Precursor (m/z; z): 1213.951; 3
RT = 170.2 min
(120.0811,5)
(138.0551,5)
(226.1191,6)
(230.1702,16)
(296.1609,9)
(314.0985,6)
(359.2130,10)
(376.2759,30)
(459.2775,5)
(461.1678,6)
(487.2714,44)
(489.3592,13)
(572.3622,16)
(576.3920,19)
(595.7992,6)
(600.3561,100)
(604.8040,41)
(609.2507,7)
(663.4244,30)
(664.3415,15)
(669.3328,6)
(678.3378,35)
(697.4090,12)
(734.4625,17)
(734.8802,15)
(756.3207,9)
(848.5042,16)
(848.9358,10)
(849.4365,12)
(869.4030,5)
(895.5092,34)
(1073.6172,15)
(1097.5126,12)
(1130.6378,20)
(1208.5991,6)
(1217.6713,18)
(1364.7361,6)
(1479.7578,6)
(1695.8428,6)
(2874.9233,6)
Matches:
1. [TMT6plex]-EQLPPM[Oxidation]SEDFLLDALSEDFSGPQNASSLK[TMT6plex] [90%]
Mods: a TMT 6/10/11-plex tag on the N-terminus, oxidation on M6 and a TMT 6/10/11-plex tag on K29 | Chemical formula: C154[13C]8H253N35[15N]2O55S | Neutral mass: 3638.831 Da
Matched peaks: 120.08 immonium F | 226.12 internal-PQ | 230.17 whole tag | 359.21 b1 | 376.28 y1 | 459.28 a2 | 461.17 internal-PM[Oxidation]SE | 487.27 b2 | 489.36 y2 | 572.36 a3 | 576.39 y3 | 600.36 b3 | 663.42 y4 | 697.41 b4 | 734.46 y5 | 848.50 y6 | 1073.62 y8 | 1130.64 y9 | 1208.60 b9-CH4SO | 1217.67 y10 | 1364.74 y11 | 1479.76 y12 | 1695.84 y14

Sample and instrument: Species of origin: Homo sapiens. The sample: material: lung tissue; clinical group: never-smoker lung adenocarcinoma without EGFR or ALK alteration; extract: tryptic peptides, high-pH reversed-phase fraction, global proteome; fraction: 5. The protease here was trypsin. MS2 spectra: HCD, acquired on Q Exactive.